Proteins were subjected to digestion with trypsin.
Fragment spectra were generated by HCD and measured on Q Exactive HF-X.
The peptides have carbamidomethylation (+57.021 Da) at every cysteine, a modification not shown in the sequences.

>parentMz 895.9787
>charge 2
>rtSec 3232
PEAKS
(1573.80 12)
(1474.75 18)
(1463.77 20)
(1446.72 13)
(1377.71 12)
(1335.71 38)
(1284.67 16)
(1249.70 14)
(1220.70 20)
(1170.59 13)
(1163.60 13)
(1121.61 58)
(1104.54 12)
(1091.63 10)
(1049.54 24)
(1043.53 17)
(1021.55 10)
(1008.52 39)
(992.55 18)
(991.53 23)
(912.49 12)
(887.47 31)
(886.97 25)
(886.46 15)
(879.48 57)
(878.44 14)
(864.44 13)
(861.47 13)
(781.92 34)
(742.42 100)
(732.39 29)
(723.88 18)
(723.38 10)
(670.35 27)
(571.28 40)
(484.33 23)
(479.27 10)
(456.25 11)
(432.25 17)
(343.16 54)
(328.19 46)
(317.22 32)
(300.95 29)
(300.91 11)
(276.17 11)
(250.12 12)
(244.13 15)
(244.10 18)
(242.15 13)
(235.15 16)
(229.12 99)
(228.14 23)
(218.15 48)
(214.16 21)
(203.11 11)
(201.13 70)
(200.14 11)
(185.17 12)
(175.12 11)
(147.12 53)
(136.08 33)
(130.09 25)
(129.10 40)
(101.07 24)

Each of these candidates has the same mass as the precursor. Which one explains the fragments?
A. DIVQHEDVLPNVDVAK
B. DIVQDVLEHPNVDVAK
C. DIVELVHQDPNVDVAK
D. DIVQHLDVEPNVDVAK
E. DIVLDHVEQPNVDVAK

Answer B: DIVQDVLEHPNVDVAK. Per candidate, the matched b and y ions number 14 for A, 19 for B, 12 for C, 14 for D and 12 for E.

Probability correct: 0.99
Identified fragments: imm. Q at 101.07, y1-H2O+ at 129.10, y1-NH3+ at 130.09, y1+ at 147.12, y2-H2O+ at 200.14, a2+ at 201.13, y2+ at 218.15, int(VQ) at 228.14, b2+ at 229.12, int(QD) at 244.10, y3+ at 317.22, b3+ at 328.19, int(VQD) at 343.16, y4+ at 432.25, b4+ at 456.25, b5+ at 571.28, b6+ at 670.35, y13-H2O++ at 723.38, y13-NH3++ at 723.88, y13++ at 732.39, y7+ at 742.42, y14++ at 781.92, y8-H2O+ at 861.47, y8+ at 879.48, prec-H2O++ at 886.97, prec-NH3++ at 887.47, b8+ at 912.49, y9+ at 1008.52, a9+ at 1021.55, b9+ at 1049.54, y10+ at 1121.61, y12+ at 1335.71, y13+ at 1463.77, b13+ at 1474.75, b14+ at 1573.80